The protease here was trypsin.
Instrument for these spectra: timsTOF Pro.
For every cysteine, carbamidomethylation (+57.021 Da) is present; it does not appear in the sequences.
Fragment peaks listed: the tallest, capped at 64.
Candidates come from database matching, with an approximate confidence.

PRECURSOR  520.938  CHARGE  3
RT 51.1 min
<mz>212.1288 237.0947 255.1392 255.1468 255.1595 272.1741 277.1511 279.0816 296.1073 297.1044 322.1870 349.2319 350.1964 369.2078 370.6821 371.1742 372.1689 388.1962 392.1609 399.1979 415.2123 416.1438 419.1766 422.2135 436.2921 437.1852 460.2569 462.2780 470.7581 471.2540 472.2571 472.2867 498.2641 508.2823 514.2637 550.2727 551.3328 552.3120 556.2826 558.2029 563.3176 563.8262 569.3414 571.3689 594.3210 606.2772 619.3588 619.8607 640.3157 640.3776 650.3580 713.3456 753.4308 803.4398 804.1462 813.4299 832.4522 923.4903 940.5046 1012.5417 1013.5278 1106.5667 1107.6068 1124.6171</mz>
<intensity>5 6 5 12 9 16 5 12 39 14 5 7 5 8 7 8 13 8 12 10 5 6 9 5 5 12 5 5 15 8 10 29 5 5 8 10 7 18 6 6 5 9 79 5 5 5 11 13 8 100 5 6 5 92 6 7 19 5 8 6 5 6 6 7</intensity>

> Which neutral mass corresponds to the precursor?
Take the m/z, subtract 1.00728, multiply what remains by 3, and you get 1559.792 Da.

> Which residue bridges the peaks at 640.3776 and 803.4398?
The residue matching the gap of 163.0622 is tyrosine (Y), residue mass 163.0633.

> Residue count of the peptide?
13 residues.

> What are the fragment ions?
[(272.17, "y2"), (472.29, "y4"), (569.34, "y5"), (640.38, "y6"), (803.44, "y7"), (940.50, "y8"), (470.76, "y8^2"), (1124.62, "y10"), (619.36, "y11^2"), (437.19, "b3"), (550.27, "b4"), (255.15, "y2-NH3"), (551.33, "y5-H2O"), (552.31, "y5-NH3"), (923.49, "y8-NH3"), (1107.61, "y10-NH3"), (419.18, "b3-H2O"), (370.68, "b6-H2O^2"), (296.11, "a2"), (322.19, "internal-LAH"), (372.17, "internal-AHY"), (619.86, "y11^2 M+1")]

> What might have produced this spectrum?
CYILAHYAPSIPR
Confidence in the match: 0.99

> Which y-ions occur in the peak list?
y2, y4, y5, y6, y7, y8, y10 and y11.

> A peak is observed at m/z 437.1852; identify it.
The ion b3 accounts for m/z 437.1852: the first 3 residues (CYI), charge 1+.

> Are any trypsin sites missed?
No.